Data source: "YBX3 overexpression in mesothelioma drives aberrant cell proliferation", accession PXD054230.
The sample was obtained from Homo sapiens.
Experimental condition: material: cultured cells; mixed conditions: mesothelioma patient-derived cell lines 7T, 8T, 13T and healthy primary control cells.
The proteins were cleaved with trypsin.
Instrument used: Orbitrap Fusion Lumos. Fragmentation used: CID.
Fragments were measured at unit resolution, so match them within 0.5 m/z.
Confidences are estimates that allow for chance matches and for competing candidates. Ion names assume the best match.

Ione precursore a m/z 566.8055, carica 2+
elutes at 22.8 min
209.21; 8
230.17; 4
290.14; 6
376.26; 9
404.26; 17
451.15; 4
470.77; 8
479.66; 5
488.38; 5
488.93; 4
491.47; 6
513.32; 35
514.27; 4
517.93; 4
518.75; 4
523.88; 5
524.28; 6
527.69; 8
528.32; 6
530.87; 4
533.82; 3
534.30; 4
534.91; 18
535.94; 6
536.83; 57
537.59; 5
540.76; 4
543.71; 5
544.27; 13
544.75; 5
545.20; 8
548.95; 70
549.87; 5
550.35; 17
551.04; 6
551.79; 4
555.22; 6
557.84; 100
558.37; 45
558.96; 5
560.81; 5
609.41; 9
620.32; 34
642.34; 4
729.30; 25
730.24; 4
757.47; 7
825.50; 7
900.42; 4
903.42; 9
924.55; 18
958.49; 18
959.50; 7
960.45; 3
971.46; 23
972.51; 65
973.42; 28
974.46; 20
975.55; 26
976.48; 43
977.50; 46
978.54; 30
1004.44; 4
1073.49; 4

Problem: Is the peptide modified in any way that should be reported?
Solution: Yes; a TMTpro tag on the N-terminus.

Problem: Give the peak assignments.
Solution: y5 = 513.32 | y6 = 642.34 | y7 = 729.30 | b1 = 404.26 | b3 = 620.32 | b4 = 757.47 | b7 = 958.49 | a1 or y4 = 376.26 | precursor-H2O²⁺ = 557.84 | y5 isotope = 514.27 | y7 isotope = 730.24 | b7 isotope = 959.50

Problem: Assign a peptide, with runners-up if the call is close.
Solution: (tmtpro)-VSEHSGGR (confidence 99%)

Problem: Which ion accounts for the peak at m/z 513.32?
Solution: The identity of the m/z 513.32 peak is y5: the last 5 residues (HSGGR), charge 1+.

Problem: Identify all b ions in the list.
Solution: b1, b3, b4 and b7.

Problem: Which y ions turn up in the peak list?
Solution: y5, y6 and y7.